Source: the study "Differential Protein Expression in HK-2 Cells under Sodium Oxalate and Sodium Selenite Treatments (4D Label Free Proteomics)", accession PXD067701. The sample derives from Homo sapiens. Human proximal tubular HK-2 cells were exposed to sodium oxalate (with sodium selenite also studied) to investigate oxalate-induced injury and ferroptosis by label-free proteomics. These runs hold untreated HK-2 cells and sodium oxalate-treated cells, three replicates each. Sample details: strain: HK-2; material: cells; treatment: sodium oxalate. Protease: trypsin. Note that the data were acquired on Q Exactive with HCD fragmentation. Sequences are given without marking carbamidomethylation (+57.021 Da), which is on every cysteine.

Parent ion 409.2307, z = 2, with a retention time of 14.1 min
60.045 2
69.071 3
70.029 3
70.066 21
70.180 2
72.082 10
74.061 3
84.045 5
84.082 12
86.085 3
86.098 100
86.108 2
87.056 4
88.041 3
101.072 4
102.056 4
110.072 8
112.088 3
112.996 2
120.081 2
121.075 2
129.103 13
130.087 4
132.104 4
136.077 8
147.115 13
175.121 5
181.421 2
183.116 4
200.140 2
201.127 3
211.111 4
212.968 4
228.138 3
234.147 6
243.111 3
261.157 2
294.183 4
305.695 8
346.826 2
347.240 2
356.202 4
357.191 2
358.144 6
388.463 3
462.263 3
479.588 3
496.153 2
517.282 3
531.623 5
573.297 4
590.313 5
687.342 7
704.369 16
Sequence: LNQVESK
Confidence: moderate
Competing matches: NLQDSIK (very low)
The fragments do not clearly separate these candidates.
Precursor neutral mass: 816.447 Da
Annotation for the first candidate:
* 86.098 = immonium L/I
* 704.369 = y6
* 147.115 = y1
* 129.103 = y1-H2O
* 84.082 = immonium K-NH3
* 72.082 = immonium V
* 687.342 = y6-NH3
* 234.147 = y2
* 84.045 = immonium E-H2O
* 130.087 = y1-NH3
* 101.072 = immonium Q
* 87.056 = immonium N
* 356.202 = b3
* 211.111 = b2-NH3
* 573.297 = y5-NH3
* 102.056 = immonium E
* 228.138 = b2
* 243.111 = int NQ
* 462.263 = y4
* 60.045 = immonium S
* 200.140 = a2